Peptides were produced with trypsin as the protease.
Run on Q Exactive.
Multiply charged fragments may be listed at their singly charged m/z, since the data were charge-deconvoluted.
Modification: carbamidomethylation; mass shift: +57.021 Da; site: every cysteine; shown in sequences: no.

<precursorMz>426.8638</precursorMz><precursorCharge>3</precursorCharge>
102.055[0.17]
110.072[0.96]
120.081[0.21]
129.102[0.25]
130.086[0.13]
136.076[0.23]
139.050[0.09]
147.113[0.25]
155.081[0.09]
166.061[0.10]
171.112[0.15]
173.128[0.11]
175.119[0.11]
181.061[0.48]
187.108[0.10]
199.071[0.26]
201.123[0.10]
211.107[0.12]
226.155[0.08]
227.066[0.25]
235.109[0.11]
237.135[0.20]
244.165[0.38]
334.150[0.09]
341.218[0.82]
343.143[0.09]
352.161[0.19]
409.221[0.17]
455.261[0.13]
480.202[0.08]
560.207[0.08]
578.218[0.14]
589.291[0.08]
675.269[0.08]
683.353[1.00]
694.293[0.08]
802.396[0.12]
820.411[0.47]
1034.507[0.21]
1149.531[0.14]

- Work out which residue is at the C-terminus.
  Lysine [K].

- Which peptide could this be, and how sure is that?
    EDDVHPMNPPK (99%)

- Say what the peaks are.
  y(6) (683.353), immonium H (110.072), y(3) (341.218), y(7) (820.411), y(2) (244.165), b(2)-H2O (227.066), y(1) (147.113), y(1)-H2O (129.102), y(9) (1034.507), int VH (237.135), int DVH (352.161), a(1) (102.055), y(3)^2 (171.112), y(10) (1149.531), b(5)-H2O (578.218), y(1)-NH3 (130.086), y(4) (455.261), int PMN (343.143), int HPMN (480.202), b(6)-H2O (675.269), y(2)-H2O (226.155)

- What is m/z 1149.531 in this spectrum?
  m/z 1149.531 is identified as y(10), representing the last 10 residues (DDVHPMNPPK), charge 1+.